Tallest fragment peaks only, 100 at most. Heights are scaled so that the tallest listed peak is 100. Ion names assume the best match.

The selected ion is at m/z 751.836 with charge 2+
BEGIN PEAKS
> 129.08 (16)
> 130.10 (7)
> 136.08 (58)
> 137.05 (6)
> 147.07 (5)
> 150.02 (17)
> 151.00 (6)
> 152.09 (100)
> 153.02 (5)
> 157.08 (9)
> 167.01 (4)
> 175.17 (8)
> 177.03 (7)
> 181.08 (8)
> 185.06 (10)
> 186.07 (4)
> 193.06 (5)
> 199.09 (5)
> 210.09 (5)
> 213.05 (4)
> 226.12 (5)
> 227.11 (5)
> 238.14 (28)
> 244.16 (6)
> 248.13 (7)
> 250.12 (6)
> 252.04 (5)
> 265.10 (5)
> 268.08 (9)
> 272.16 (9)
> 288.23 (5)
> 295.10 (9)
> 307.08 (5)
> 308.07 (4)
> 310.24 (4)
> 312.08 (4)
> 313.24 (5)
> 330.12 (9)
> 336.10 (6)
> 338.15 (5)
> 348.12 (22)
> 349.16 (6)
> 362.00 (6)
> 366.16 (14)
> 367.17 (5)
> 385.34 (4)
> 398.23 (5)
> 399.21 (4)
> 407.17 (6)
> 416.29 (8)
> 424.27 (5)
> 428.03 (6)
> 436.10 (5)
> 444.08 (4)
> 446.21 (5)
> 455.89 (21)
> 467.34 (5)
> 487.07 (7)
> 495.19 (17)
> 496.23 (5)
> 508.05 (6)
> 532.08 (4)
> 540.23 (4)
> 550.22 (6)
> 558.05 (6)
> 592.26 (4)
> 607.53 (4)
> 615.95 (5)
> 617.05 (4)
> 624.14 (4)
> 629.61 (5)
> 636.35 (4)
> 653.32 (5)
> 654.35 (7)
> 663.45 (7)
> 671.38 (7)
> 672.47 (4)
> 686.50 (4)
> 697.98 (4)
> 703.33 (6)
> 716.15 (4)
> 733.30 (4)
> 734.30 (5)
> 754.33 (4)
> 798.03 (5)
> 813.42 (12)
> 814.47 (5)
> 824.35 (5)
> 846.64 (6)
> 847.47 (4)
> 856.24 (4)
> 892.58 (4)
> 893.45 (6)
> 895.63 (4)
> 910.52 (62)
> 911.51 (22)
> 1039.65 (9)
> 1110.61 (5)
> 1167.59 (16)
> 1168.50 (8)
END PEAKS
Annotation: 175.17 y1 | 416.29 y4 | 813.42 y9 | 910.52 y10 | 455.89 y10^2 | 1039.65 y11 | 1110.61 y12 | 1167.59 y13 | 265.10 b2 | 336.10 b3 | 157.08 y1-18 | 892.58 y10-18 | 893.45 y10-17 | 238.14 b3-98 | 295.10 b4-98 | 366.16 b5-98 | 446.21 b5-18 | 495.19 b6-98 | 592.26 b7-98 | 847.47 b10-98 | 436.10 a5 | 367.17 b5-98 13C | 496.23 b6-98 13C | 814.47 y9 13C | 911.51 y10 13C | 1168.50 y13 13C
Best candidate: S(+79.97)PAGAEPPSAAAPSGR 0.99
Molecular formula: C59H96N19O25P; Calculated mass: 1501.6562 Da; Share of listed intensity explained: 34%; Backbone bonds with an ion: 8 of 15; From protein: Mitogen-activated protein kinase kinase kinase 1 (Map3k1, P53349); Taxon: Mus musculus; Neutral mass: 1501.657 Da; Order not shown by the fragments: S1-P2, P8-A12, P13-G15

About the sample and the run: Sample species: Mus musculus. Spectra from Orbitrap Fusion Lumos. Fragment tolerance: 0.5 m/z.